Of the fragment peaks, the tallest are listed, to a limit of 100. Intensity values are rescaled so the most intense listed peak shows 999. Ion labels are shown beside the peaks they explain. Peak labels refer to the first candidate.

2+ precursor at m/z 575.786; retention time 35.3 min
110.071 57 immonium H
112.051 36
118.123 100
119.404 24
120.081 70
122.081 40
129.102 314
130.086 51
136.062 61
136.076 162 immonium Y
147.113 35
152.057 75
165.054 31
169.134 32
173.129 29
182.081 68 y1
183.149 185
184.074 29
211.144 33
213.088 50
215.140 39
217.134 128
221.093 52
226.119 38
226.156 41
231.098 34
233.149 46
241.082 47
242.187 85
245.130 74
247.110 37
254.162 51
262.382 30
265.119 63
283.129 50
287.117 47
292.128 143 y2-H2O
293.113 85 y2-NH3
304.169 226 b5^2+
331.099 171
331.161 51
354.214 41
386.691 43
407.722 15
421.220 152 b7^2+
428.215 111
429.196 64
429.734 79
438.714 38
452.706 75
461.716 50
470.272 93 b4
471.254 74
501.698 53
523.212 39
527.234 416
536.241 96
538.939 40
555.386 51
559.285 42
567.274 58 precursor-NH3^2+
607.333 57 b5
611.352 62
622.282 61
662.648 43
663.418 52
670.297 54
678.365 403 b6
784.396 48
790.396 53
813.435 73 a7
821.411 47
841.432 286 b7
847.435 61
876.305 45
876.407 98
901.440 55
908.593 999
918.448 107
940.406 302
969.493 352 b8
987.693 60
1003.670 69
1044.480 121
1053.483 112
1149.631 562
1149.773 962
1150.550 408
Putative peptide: RAIEHAYQY, probability 95%
Modifications: none; Molecular formula: C52H75N15O15; Bonds covered: 5 of 8; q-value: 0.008; Protein match: Laminin subunit alpha-4 (LAMA4, Q16363); Position in protein: 1464-1472; Order taken from the database: R1-E4

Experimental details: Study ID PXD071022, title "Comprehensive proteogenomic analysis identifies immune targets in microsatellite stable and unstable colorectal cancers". The sample was prepared from Homo sapiens. Conditions of this sample: material: primary tumor tissue (sigmoid colon); clinical group: colon adenocarcinoma; extract: HLA class I peptides (W6/32 immunoprecipitation). The peptides went into the measurement without being digested by a protease. The experiment used Orbitrap Ascend as its mass spectrometer.